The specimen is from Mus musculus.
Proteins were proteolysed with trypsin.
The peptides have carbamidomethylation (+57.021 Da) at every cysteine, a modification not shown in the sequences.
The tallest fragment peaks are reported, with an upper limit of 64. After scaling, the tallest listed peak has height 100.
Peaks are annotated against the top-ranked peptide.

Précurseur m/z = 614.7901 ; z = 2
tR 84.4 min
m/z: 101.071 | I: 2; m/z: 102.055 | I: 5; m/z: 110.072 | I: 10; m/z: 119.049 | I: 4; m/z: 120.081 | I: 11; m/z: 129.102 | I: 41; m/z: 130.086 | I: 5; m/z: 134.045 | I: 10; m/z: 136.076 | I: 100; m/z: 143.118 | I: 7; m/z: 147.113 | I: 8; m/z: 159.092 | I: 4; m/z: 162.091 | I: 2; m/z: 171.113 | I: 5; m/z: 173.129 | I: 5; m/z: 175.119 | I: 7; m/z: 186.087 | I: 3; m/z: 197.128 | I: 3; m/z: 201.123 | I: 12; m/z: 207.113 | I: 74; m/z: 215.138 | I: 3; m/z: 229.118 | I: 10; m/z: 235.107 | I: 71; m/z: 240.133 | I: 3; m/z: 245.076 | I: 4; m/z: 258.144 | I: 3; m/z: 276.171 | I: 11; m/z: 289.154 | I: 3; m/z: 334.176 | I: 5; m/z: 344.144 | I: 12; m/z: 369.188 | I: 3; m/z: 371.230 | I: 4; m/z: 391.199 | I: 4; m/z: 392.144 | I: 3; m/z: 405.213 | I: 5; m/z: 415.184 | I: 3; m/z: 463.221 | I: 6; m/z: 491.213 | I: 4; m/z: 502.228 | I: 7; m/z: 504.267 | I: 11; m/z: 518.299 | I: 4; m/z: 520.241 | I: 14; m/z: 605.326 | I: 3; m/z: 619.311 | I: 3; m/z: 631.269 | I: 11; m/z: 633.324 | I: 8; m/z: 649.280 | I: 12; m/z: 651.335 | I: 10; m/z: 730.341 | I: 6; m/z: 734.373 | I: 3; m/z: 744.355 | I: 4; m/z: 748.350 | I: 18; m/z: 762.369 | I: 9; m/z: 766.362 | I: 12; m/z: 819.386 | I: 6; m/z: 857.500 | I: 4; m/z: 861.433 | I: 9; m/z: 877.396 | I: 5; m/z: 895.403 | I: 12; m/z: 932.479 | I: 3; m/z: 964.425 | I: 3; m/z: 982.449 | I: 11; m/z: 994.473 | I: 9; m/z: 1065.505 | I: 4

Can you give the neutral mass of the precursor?
Subtract 1.00728 from the m/z and multiply the result by 2: 1227.566 Da.

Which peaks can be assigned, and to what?
mz,ion
102.055,immonium E
120.081,immonium F
134.045,y1
136.076,immonium Y
143.118,AV-CO internal
171.113,AV internal
207.113,a2
229.118,y2-H2O
235.107,b2
240.133,KE-H2O internal
245.076,ED internal
258.144,KE internal
276.171,FK internal
334.176,b3
344.144,VED internal
371.230,KEI internal
391.199,DFK internal
392.144,EDF internal
405.213,FKE internal
415.184,AVED internal
463.221,b4
491.213,VEDF internal
504.267,y4
518.299,FKEI internal
520.241,EDFK internal
633.324,y5-H2O
651.335,y5
748.350,y6-H2O
766.362,y6
877.396,y7-H2O
895.403,y7
982.449,b8
994.473,y8
1065.505,y9

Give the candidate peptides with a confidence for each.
{"YAVEDFKEID": "99%"}